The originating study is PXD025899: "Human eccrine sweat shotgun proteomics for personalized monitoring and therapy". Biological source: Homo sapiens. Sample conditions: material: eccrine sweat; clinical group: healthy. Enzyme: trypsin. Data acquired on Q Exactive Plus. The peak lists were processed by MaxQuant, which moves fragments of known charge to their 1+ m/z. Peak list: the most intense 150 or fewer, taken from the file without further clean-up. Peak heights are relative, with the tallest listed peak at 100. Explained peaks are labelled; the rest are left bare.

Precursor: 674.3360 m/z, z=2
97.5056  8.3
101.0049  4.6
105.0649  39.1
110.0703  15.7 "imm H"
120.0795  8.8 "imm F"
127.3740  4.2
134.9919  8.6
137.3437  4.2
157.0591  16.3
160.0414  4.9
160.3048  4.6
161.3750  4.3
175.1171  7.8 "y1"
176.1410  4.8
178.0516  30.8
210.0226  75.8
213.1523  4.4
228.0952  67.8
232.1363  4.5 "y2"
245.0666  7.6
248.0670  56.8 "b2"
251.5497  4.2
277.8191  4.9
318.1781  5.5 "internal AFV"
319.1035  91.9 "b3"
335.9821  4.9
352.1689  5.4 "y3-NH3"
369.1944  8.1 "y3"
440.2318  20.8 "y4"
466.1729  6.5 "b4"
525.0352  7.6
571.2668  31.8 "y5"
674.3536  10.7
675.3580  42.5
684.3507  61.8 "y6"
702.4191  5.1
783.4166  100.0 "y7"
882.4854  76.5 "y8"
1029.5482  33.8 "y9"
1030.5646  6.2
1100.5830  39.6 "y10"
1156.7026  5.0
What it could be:
1. SC[Carbamidomethyl]AFVVLMAHGR | 99%
Modifications: carbamidomethylation on C2; Chemical formula: C58H94N18O15S2; Monoisotopic mass: 1346.6587 Da; Precursor error: -1.0 ppm; Matched intensity: 60%; Bonds covered: 10 of 11; From protein: Caspase-14 (CASP14, P31944); Position in protein: 80-91; Termini: one end was not made by the enzyme